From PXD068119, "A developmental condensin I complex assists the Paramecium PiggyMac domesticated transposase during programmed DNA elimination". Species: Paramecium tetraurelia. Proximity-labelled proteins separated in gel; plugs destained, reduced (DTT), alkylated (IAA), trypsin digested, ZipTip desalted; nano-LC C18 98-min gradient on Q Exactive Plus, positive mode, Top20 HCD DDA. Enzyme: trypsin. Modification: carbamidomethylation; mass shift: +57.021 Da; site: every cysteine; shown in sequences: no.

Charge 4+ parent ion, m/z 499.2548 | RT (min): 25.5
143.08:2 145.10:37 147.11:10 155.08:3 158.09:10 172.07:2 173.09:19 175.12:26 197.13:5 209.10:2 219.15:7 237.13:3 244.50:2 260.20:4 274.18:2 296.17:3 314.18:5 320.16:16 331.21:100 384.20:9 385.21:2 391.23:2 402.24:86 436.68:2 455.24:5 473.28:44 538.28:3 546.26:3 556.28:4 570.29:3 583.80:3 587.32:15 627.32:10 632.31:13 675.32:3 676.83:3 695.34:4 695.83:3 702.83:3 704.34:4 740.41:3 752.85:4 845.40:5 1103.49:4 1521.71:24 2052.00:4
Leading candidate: TAFVHALTHNGNSGNAAGVR
Probability correct: 0.99
Could also be: none in contention
Elemental formula: C84H132N30O27
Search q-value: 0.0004
Peak identities: int(AA) 143.08 | a2 145.10 | b2-18 155.08 | y1-17 158.09 | int(NG) 172.07 | b2 173.09 | y1 175.12 | int(HA) 209.10 | int(VH) 237.13 | y2 274.18 | y3-17 314.18 | b3 320.16 | y3 331.21 | int(FVH) 384.20 | y4-17 385.21 | y4 402.24 | int(AFVH) 455.24 | y5 473.28 | b5-18 538.28 | b5 556.28 | y6-17 570.29 | y6 587.32 | b6 627.32 | b12(2+) 632.31 | b14-18(2+) 695.34 | b14-17(2+) 695.83 | b14(2+) 704.34 | b7 740.41 | b15-17(2+) 752.85 | b15 1521.71